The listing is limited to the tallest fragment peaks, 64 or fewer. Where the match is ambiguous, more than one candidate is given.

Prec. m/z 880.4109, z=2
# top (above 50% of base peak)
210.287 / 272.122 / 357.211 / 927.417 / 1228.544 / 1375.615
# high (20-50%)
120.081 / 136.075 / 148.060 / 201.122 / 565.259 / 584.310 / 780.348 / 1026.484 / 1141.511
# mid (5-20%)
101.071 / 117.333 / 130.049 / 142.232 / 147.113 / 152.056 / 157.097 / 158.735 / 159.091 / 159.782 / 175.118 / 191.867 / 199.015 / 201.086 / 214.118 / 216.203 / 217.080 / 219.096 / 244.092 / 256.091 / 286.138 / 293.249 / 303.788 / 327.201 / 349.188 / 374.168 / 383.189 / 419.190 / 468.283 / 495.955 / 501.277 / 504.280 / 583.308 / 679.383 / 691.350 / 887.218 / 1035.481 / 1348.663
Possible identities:
1. VGDIFSDVFSQSEMAK - near certain, 99%
Modified residues: none; Elemental formula: C77H118N18O27S; Theoretical neutral mass: 1758.8135 Da; Error: -3.5 ppm; Bonds covered: 11 of 15; Order taken from the database: V1-G2, S10-Q11, S12-E13, M14-A15
Ion assignments: y1 +K = 147.113, y3 +MA = 349.188, y5 +SE = 565.259, y7 +SQ = 780.348, y8 +F = 927.417, y9 +V = 1026.484, y10 +D = 1141.511, y11 +S = 1228.544, y12 +F = 1375.615, b2 +VG = 157.097, b3 +D = 272.122, y2-17 = 201.122, internal SE = 217.080, internal GDI = 286.138, immonium Q = 101.071, immonium F = 120.081

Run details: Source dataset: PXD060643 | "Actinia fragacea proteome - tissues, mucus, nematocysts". The sample was sourced from Actinia fragacea. Sample details: extract: SDT buffer protein extract, trypsin digest. Protein digestion was performed with trypsin. Acquisition: HCD on Q Exactive HF.